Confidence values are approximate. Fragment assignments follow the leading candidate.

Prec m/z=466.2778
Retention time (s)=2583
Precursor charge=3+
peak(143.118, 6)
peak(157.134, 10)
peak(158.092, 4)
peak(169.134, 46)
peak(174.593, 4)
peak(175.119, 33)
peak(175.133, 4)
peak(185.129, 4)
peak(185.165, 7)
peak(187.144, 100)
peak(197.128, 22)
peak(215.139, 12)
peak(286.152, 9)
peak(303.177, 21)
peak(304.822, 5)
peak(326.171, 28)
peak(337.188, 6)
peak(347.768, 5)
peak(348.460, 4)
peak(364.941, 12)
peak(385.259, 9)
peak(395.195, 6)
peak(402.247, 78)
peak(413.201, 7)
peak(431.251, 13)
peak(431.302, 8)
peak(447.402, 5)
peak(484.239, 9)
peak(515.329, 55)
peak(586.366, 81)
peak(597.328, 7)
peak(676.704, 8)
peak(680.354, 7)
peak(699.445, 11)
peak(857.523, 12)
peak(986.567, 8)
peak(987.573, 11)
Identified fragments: 187.144 a(2); 586.366 y(5); 402.247 y(3); 515.329 y(4); 175.119 y(1); 326.171 internal PVE; 197.128 b(2)-H2O; 303.177 y(2); 857.523 y(8); 215.139 b(2); 699.445 y(6); 157.134 internal AI-CO; 484.239 internal PVESA; 286.152 y(2)-NH3; 986.567 y(9); 680.354 b(7)-H2O; 413.201 internal PVES; 597.328 internal PVESAI; 185.129 internal AI; 158.092 y(1)-NH3
Match: TLPVESAIAIVQR (99%)
Modified residues: none; Formula: C62H109N17O19; Mass error: +2.1 ppm; Share of listed intensity explained: 76%; Backbone bonds with an ion: 9 of 12; Species: Homo sapiens

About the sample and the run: This sample is of Homo sapiens origin. How were the ions fragmented? By HCD.